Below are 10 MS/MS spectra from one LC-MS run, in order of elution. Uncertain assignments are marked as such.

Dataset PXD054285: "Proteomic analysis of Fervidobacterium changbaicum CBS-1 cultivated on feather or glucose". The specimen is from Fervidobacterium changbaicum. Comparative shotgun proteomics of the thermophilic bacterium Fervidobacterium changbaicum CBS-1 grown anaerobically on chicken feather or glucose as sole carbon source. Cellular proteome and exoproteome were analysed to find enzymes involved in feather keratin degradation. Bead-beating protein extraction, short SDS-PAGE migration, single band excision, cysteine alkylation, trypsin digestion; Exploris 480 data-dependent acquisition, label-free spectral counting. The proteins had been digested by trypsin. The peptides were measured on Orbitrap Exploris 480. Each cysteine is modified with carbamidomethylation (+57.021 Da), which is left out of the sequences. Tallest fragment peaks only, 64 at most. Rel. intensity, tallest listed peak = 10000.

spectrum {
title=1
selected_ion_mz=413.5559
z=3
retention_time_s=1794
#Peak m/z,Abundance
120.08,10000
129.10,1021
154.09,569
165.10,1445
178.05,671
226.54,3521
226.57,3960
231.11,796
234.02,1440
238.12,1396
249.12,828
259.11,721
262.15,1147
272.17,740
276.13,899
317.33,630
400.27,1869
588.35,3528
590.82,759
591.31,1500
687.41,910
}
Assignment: FQEFVSTPRK
Confidence in the match: probable
Mods: none | Precursor mass error: +0.3 ppm
Fragment annotation: y3 (400.27), y5 (588.35), y6 (687.41), b2 (276.13), y1-18 (129.10), b2-17 (259.11), immonium F (120.08)

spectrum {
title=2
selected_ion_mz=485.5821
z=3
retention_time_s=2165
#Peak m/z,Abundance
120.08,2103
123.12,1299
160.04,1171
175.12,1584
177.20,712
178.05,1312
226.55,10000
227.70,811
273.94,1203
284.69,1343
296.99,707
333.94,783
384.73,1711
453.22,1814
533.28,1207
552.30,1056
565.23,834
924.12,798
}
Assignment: RTFQNGQAVFMR
Confidence in the match: probable
Mods: none | Precursor mass error: -0.3 ppm
Fragment annotation: y1 (175.12), y3 (453.22), y4 (552.30), b4 (533.28), immonium F (120.08)

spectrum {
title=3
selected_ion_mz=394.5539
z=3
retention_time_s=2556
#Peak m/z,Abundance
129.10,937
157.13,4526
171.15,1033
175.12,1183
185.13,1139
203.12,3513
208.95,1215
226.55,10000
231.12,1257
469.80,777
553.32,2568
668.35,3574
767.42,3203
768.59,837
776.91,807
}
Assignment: AIMVVDGAIHR
Confidence in the match: confident
Mods: none | Precursor mass error: +1.0 ppm
Fragment annotation: y1 (175.12), y5 (553.32), y6 (668.35), y7 (767.42), b2 (185.13), a2 (157.13), internal-MV-28 (203.12), internal-MV (231.12)

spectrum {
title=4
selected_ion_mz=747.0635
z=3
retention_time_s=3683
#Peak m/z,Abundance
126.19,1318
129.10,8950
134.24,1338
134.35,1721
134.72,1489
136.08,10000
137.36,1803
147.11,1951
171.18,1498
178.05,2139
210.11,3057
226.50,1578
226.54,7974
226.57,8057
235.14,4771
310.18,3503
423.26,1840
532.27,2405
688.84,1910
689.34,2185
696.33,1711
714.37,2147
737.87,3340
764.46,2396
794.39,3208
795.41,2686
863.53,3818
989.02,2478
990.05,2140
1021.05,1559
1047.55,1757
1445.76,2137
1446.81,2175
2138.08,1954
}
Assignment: VYKEHHPQDEIVLLDLYK
Confidence in the match: probable
Mods: none | Precursor mass error: +0.1 ppm
Fragment annotation: y1 (147.11), y2 (310.18), y3 (423.26), y6 (764.46), y7 (863.53), y12 (1445.76), y16^2 (989.02), b6 (794.39), b11^2 (688.84), y1-18 (129.10), a2 (235.14), immonium Y (136.08)

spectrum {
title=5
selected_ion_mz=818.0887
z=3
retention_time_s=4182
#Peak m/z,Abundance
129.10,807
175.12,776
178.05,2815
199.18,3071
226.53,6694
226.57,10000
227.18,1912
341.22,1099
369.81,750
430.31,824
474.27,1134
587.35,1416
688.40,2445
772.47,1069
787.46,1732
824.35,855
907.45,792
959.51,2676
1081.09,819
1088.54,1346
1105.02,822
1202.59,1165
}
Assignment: IIAQAEHWTTVNEGDVTIGIER
Confidence in the match: probable
Mods: none | Precursor mass error: +2.0 ppm
Fragment annotation: y1 (175.12), y4 (474.27), y5 (587.35), y6 (688.40), y7 (787.46), y9 (959.51), y10 (1088.54), y11 (1202.59), b2 (227.18), y20-17^2 (1105.02), a2 (199.18)

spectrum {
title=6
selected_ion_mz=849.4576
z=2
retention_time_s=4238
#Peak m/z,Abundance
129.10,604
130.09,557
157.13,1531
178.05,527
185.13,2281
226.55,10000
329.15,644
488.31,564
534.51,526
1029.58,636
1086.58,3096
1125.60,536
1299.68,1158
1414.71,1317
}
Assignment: IAVDGGVGNENALELVK
Confidence in the match: probable
Mods: none | Precursor mass error: +0.6 ppm
Fragment annotation: y4 (488.31), y10 (1086.58), y13 (1299.68), y14 (1414.71), b2 (185.13), y1-18 (129.10), y1-17 (130.09), a2 (157.13), internal-VDGG (329.15)

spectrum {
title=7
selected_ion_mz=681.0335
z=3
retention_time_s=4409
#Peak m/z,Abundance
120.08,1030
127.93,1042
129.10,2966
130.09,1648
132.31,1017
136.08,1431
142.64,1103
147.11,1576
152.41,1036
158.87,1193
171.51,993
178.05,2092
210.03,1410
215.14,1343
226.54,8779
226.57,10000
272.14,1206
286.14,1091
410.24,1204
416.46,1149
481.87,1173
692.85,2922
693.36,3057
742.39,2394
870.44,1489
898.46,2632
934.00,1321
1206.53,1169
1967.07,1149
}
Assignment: RDDRYVYVLGFVPSAGVK
Confidence in the match: probable
Mods: none | Precursor mass error: -0.3 ppm
Fragment annotation: y1 (147.11), b2 (272.14), b11^2 (692.85), b12^2 (742.39), b16^2 (898.46), y1-18 (129.10), y1-17 (130.09), y17-18^2 (934.00), immonium F (120.08), immonium Y (136.08), b11^2 iso1 (693.36)

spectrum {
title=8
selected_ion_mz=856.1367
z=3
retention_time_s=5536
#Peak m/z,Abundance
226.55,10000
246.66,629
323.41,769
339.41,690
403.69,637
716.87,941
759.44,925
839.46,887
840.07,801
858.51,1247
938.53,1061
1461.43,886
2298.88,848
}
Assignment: RGEVVGIAGVAGNGQTELVEAITGLR
Confidence in the match: possible
Fragment annotation: y7 (759.44), y8 (858.51), b9 (839.46), b10 (938.53)

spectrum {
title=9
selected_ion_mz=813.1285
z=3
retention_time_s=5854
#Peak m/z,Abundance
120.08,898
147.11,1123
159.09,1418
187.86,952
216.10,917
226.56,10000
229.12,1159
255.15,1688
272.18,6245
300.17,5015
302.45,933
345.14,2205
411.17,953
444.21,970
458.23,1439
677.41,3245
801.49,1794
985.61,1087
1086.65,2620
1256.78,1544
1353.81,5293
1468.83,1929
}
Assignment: WLLSQEVIDPGITALNLGKIEK
Confidence in the match: probable
Mods: none | Precursor mass error: +0.4 ppm
Fragment annotation: y1 (147.11), y7 (801.49), y9 (985.61), y10 (1086.65), y12 (1256.78), y13 (1353.81), y13^2 (677.41), y14 (1468.83), b2 (300.17), a2 (272.18), internal-SQ (216.10), internal-EV (229.12), internal-SQE (345.14), internal-SQEV (444.21), internal-LSQE (458.23), immonium W (159.09)

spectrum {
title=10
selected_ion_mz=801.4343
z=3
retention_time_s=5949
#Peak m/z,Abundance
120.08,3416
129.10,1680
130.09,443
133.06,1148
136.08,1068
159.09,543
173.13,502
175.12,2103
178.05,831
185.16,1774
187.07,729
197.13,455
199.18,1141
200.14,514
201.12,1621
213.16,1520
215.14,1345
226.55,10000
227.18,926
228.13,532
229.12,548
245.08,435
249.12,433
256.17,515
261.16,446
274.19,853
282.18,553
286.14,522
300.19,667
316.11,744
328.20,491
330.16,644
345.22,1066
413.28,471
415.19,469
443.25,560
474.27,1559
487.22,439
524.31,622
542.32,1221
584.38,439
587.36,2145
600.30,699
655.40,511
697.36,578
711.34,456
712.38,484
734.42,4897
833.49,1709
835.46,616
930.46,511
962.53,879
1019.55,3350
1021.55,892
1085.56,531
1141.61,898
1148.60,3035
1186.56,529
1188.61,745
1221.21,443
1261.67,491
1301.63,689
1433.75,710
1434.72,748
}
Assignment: VLSIEIGGTVGDIEGEVFLEAVR
Confidence in the match: confident
Mods: none | Precursor mass error: +2.9 ppm
Fragment annotation: y1 (175.12), y2 (274.19), y3 (345.22), y4 (474.27), y5 (587.36), y6 (734.42), y7 (833.49), y8 (962.53), y9 (1019.55), y10 (1148.60), y11 (1261.67), b2 (213.16), b3 (300.19), b4 (413.28), b5 (542.32), b6 (655.40), b12 (1141.61), y3-17 (328.20), b3-18 (282.18), b5-18 (524.31), a2 (185.16), internal-LS-28 (173.13), internal-EG (187.07), internal-LS (201.12), internal-IGG (228.13), internal-DI (229.12), internal-FL (261.16), internal-GDI (286.14), internal-EGE (316.11), internal-SIE (330.16), internal-LSIE (443.25), immonium F (120.08)